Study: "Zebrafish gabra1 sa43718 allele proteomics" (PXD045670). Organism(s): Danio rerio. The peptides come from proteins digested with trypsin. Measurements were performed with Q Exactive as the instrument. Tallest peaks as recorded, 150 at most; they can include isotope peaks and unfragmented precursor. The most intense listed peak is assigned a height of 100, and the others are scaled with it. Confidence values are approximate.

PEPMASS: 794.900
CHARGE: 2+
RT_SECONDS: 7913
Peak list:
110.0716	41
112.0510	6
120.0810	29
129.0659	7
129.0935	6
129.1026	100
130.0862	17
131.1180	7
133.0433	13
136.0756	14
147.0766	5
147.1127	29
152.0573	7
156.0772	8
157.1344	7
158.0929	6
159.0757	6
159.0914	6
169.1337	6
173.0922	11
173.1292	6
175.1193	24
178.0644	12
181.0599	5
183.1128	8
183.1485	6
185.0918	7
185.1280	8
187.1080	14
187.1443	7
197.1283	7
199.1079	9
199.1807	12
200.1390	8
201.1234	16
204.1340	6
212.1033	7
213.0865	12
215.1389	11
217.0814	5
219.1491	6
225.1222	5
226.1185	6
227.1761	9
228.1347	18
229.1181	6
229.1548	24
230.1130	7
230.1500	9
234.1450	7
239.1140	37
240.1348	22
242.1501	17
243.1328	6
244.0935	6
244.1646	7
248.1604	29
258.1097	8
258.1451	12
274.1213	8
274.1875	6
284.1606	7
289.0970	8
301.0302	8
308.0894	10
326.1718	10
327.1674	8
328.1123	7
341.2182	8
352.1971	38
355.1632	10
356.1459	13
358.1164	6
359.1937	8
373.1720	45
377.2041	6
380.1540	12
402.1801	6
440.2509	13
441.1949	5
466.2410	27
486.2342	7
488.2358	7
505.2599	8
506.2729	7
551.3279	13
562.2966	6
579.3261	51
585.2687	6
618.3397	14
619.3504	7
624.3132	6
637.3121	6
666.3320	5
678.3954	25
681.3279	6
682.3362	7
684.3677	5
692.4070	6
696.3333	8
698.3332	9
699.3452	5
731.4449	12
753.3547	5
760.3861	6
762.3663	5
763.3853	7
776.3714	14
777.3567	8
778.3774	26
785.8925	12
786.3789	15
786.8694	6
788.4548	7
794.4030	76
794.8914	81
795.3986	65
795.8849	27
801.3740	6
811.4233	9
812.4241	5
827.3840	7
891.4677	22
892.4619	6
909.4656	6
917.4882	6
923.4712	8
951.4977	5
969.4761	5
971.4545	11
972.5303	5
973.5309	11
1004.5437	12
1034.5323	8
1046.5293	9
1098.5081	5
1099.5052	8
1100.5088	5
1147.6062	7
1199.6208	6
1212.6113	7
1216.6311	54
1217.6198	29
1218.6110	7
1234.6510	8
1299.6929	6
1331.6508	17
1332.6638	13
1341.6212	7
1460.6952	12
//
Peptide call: KEDPDILC[Carbamidomethyl]LQETK (very high)
Modifications: carbamidomethylation on C8 | Bond coverage: 11 of 12 | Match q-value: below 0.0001 | Taxon: Danio rerio | Measured neutral mass: 1587.785 Da | Residues whose order the peaks leave open: P4-D5
Peak annotations:
147.1127: y1
248.1604: y2
377.2041: y3
505.2599: y4
618.3397: y5
778.3774: y6
891.4677: y7
1004.5437: y8
1216.6311: y10
1331.6508: y11
666.3320: y11 2+
1460.6952: y12
258.1451: b2
373.1720: b3
698.3332: b6
811.4233: b7
971.4545: b8
486.2342: b8 2+
1212.6113: b10
1341.6212: b11
129.1026: y1-H2O
130.0862: y1-NH3
359.1937: y3-H2O
488.2358: y4-NH3
1199.6208: y10-NH3
240.1348: b2-H2O
355.1632: b3-H2O
356.1459: b3-NH3
230.1500: a2
785.8925: precursor-H2O 2+
786.3789: precursor-NH3 2+
326.1718: int. PDI
328.1123: int. DPD
402.1801: int. C[Carbamidomethyl]LQ
441.1949: int. DPDI
133.0433: imm C(cam)
812.4241: b7 isotope
1332.6638: y11 isotope